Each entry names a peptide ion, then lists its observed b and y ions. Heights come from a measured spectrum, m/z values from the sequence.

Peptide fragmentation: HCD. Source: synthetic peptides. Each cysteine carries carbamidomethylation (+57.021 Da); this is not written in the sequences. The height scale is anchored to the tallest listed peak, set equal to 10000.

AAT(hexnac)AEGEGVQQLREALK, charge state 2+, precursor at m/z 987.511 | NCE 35
1. 1327.733 (10000) = y12
2. 1141.669 (9399) = y10
3. 985.579 (6499) = y8
4. 1456.775 (3601) = y13
5. 616.378 (3201) = y5
6. 857.520 (3201) = y7
7. 664.370 (3000) = y12^2
8. 147.113 (2700) = y1
9. 729.462 (2400) = y6
10. 260.197 (2300) = y2
11. 1270.711 (2200) = y11
12. 764.410 (2000) = y14^2
13. 1084.647 (2000) = y9
14. 1527.812 (1801) = y14
15. 143.081 (1700) = b2
16. 331.234 (1300) = y3
17. 728.891 (1300) = y13^2
18. 460.277 (1100) = y4
19. 571.338 (900) = y10^2
20. 635.859 (400) = y11^2

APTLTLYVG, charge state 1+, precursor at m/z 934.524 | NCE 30
1. 484.277 (10000) = b5
2. 597.361 (9844) = b6
3. 270.145 (7344) = b3
4. 760.424 (6250) = b7
5. 383.229 (5312) = b4
6. 169.097 (2344) = b2
7. 859.492 (2188) = b8
8. 338.171 (1094) = y3
9. 175.108 (781) = y2

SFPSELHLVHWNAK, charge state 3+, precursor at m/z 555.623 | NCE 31
1. 715.881 (10000) = y12^2
2. 667.354 (3201) = y11^2
3. 655.331 (1600) = y5
4. 754.399 (1200) = y6
5. 518.272 (1100) = y4
6. 1004.542 (1100) = y8
7. 235.108 (1000) = b2
8. 867.484 (1000) = y7
9. 623.838 (800) = y10^2
10. 502.775 (700) = y8^2
11. 332.193 (600) = y3
12. 559.317 (600) = y9^2
13. 147.113 (400) = y1
14. 218.150 (300) = y2
15. 1117.626 (300) = y9
16. 328.169 (200) = y5^2
17. 377.703 (200) = y6^2